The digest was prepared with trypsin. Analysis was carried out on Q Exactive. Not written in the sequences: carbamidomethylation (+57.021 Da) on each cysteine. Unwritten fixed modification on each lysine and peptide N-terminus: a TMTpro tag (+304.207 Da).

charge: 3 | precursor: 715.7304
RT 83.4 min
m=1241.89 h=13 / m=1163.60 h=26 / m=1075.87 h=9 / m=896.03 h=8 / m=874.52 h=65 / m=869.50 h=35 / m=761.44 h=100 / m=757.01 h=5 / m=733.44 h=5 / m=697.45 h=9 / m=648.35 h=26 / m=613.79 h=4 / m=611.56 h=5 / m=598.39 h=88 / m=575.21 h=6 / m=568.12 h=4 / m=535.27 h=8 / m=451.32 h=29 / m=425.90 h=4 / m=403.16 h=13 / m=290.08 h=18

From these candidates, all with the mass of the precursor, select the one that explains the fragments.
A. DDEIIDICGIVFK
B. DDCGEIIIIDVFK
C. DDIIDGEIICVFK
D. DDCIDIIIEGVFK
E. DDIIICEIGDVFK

Candidate E, DDIIICEIGDVFK.

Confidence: 99%
Fragment matches: 451.32 is y1 | 598.39 is y2 | 697.45 is y3 | 869.50 is y5 | 535.27 is b2 | 648.35 is b3 | 761.44 is b4 | 874.52 is b5 | 1163.60 is b7 | 733.44 is a4 | 290.08 is internal-CE | 403.16 is internal-ICE